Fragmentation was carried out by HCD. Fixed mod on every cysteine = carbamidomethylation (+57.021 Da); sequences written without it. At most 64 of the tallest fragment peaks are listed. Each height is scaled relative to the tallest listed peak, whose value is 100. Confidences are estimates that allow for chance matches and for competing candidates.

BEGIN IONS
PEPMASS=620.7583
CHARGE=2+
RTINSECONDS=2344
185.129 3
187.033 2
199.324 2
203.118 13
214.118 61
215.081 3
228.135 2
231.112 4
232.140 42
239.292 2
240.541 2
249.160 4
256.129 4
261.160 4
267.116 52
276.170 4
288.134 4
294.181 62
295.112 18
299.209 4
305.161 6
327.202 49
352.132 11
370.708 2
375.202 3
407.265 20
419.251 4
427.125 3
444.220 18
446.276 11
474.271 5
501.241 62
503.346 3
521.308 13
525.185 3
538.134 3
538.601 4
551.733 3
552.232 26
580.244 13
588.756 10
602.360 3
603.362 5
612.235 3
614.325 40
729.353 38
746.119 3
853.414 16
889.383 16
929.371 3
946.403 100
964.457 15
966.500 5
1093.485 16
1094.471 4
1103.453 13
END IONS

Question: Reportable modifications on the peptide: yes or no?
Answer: Yes, specifically oxidation on M1.

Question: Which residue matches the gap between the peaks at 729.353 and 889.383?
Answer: For a gap of 160.030, the match is cysteine (C) with carbamidomethylation, with residue mass 160.031.

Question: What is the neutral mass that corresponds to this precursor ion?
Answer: 1239.502 Da, found by subtracting 1.00728 from the m/z and multiplying the difference by 2.

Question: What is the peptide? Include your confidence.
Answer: M[+15.9949]FGCDLGPDGR 99%

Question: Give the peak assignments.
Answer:
231.112 → b2-CH4SO
232.140 → y2
267.116 → a2
288.134 → b3-CH4SO
295.112 → b2
352.132 → b3
444.220 → y4
501.241 → y5
588.756 → precursor-CH4SO^2
614.325 → y6
729.353 → y7
889.383 → y8
929.371 → y9-NH3
946.403 → y9

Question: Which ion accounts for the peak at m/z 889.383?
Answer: At m/z 889.383: y8, corresponding to the last 8 residues (CDLGPDGR), charge 1+.

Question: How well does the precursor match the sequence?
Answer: +0.6 ppm, based on a calculated m/z of 620.7579.

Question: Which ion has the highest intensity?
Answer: m/z 946.403, ion y9, the last 9 residues (GCDLGPDGR), charge 1+.